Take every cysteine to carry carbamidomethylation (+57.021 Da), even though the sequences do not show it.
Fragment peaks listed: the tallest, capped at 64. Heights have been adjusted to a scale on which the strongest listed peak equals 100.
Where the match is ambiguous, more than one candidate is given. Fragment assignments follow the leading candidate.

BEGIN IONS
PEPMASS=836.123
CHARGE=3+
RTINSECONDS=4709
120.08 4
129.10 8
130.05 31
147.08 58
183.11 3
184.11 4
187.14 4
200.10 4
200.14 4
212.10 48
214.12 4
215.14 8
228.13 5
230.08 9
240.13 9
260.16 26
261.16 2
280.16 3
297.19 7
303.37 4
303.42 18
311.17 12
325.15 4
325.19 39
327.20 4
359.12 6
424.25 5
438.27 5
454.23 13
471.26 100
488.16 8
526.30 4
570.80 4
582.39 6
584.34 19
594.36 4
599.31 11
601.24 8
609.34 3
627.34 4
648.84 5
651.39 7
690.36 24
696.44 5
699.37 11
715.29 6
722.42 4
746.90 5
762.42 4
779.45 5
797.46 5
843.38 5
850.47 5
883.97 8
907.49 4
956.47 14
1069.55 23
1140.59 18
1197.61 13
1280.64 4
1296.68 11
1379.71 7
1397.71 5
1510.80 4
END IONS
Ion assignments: {"147.08": "y1 +Q", "260.16": "y2 +I", "471.26": "y4 +PN", "584.34": "y5 +L", "797.46": "y8 +GGV", "230.08": "b2 +ND", "359.12": "b3 +E", "488.16": "b4 +E", "601.24": "b5 +L", "715.29": "b6 +N", "843.38": "b7 +K", "956.47": "b8 +L", "1069.55": "b9 +L", "1140.59": "b10 +A", "570.80": "b10++", "1197.61": "b11 +G", "599.31": "b11++", "1296.68": "b12 +V", "648.84": "b12++", "1397.71": "b13 +T", "699.37": "b13++", "1510.80": "b14 +I", "883.97": "b17++ +AQG", "130.05": "y1-NH3", "454.23": "y4-NH3", "1379.71": "b13-H2O", "690.36": "b13-H2O++", "746.90": "b14-H2O++", "184.11": "internal-PN-CO", "187.14": "internal-TI-CO", "200.10": "internal-AQ", "200.14": "internal-LN-CO", "212.10": "internal-PN", "214.12": "internal-GGV", "215.14": "internal-TI", "228.13": "internal-LN", "325.19": "internal-LPN", "327.20": "internal-GGVL", "424.25": "internal-VLPN", "438.27": "internal-LPNI"}
Plausible peptides:
* NDEELNKLLAGVTIAQGGVLPNIQ [almost certain]
Formula: C109H184N30O37 | Calculated monoisotopic mass: 2505.3439 Da | Explained intensity: 82% | Backbone bonds with an ion: 19 of 23 | Protein: Histone H2A (2, A0A2B4RZG4) | Location: 89-112 | Organism: Stylophora pistillata | Neutral mass: 2505.347 Da

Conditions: The digest was prepared with trypsin. The fragments were produced by HCD.